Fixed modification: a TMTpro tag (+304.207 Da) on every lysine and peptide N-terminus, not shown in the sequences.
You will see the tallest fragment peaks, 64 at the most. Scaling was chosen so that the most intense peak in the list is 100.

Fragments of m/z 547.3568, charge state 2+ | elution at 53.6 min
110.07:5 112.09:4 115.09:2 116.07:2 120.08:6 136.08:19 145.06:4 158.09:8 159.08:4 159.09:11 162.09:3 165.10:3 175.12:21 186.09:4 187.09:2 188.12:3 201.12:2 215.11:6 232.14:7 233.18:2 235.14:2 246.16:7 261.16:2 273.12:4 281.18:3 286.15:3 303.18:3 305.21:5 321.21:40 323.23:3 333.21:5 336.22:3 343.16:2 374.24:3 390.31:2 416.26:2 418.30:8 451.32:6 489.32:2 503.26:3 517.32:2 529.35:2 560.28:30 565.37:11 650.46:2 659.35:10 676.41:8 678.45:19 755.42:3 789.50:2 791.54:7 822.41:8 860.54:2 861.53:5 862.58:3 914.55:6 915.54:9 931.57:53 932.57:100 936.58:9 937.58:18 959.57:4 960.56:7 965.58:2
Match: IFLLAGR (highly likely)
Formula: C46[13C]7H89N11[15N]2O11; Calculated mass: 1092.6980 Da; Backbone bonds with an ion: 6 of 6; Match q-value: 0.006; Stretches of unproven order: none
Identified fragments:
ion	m/z
y1	175.12
y2	232.14
y3	303.18
y4	416.26
y5	529.35
y6	676.41
b1	418.30
b2	565.37
b3	678.45
b4	791.54
b5	862.58
y1-NH3	158.09
y2-NH3	215.11
y3-NH3	286.15
a1	390.31
a3	650.46
internal-FLL	374.24
immonium R-NH3	112.09
immonium F	120.08
tag ion	305.21

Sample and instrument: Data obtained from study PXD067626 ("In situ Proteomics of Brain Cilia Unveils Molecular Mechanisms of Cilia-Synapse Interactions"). The sample comes from Mus musculus. The sample: extract: streptavidin-enriched biotinylated proteins; fraction: fraction 3. Digested with trypsin. The data were collected using HCD fragmentation.